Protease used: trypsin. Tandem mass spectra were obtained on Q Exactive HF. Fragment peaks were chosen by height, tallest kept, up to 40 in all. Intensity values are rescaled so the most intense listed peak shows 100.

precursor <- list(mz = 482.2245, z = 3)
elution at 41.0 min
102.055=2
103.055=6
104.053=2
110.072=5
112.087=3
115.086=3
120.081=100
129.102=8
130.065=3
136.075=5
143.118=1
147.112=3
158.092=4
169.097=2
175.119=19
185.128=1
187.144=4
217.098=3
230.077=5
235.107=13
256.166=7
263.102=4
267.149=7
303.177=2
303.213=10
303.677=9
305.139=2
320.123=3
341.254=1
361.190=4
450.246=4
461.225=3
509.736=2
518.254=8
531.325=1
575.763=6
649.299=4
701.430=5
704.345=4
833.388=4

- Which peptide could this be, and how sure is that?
  FFDNAEDRFQR (near certain, 99%)

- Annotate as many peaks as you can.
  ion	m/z
imm. E	102.055
imm. R-NH3	112.087
imm. F	120.081
y1-NH3	158.092
y1	175.119
int(DN)	230.077
int(FD-CO)	235.107
int(FD)	263.102
a2	267.149
y2	303.177
y4++	303.677
y5++	361.190
y3	450.246
y7++	461.225
y8-NH3++	509.736
y8++	518.254
y9++	575.763
y10++	649.299
y5-NH3	704.345
y6-NH3	833.388

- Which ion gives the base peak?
  The identity of the m/z 120.081 peak is imm. F: the immonium ion of phenylalanine.

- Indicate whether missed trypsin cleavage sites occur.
  After R8; 1 in total.